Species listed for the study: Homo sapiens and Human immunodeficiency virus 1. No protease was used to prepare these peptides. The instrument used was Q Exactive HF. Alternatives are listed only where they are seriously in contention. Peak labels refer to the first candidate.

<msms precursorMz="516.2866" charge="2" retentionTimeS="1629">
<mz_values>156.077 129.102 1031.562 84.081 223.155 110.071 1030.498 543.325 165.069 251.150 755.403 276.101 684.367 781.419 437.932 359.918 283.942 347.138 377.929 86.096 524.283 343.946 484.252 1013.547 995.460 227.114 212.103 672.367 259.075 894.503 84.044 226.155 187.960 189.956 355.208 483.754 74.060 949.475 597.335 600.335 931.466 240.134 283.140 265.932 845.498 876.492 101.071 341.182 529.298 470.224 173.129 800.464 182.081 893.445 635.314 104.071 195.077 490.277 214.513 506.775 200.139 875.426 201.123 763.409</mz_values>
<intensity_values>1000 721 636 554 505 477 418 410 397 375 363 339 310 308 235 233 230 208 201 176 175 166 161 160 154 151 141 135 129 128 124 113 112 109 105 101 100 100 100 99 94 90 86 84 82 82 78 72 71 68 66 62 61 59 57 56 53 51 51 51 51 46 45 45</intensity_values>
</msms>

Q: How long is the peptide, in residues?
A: Its length is 9 residues.

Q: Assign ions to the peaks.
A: 74.060 T immonium; 84.044 E-H2O immonium; 84.081 K-NH3 immonium; 86.096 L/I immonium; 110.071 H immonium; 156.077 y1+; 223.155 a2+; 251.150 b2+; 490.277 b4-H2O+; 524.283 y5+; 635.314 y6-H2O+; 763.409 y7-H2O+; 781.419 y7+; 876.492 b8+; 894.503 y8+; 1031.562 prec+

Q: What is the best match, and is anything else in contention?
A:
- HIKEPLGTH (secure)

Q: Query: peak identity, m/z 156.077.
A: At m/z 156.077 the ion is y1+, which denotes the last residue (H), charge 1+.

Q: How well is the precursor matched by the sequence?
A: The expected m/z is 516.2853, making the error +2.6 ppm.

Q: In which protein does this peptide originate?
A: Pre-rRNA-processing protein TSR1 homolog (TSR1, Q2NL82, Homo sapiens), residues 740 to 748.

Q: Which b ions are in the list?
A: b2 and b8.